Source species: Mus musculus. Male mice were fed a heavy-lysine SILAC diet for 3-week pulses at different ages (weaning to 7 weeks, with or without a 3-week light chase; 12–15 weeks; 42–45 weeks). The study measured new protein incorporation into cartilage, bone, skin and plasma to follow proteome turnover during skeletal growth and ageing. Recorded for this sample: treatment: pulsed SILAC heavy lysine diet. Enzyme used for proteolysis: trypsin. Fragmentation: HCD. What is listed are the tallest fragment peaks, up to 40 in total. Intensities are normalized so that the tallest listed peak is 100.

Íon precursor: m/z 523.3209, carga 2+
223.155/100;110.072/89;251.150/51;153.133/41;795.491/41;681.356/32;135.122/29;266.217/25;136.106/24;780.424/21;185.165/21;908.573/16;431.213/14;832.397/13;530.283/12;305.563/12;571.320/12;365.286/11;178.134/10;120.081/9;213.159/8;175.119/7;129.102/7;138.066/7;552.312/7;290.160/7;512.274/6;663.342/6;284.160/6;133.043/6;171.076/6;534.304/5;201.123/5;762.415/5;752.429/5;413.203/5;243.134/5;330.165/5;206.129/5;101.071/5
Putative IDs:
1. HITSLEVIK(+6.02) (99%)
Mods: a heavy SILAC label on K9 | Molecular formula: C41[13C]6H82N12O14 | Mass error: -0.2 ppm | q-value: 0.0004 | Protein: Platelet factor 4 (Pf4, Q9Z126) | Measured neutral mass: 1044.627 Da
Marked peaks:
ion	m/z
a2	223.155
immonium H	110.072
b2	251.150
y1	153.133
y7	795.491
b6	681.356
y1-H2O	135.122
y2	266.217
y1-NH3	136.106
b7	780.424
VI-CO internal	185.165
y8	908.573
TSLE internal	431.213
y3	365.286
VI internal	213.159
b5	552.312
b6-H2O	663.342
b5-H2O	534.304
SL internal	201.123
b7-H2O	762.415
a7	752.429
LE internal	243.134
SLE internal	330.165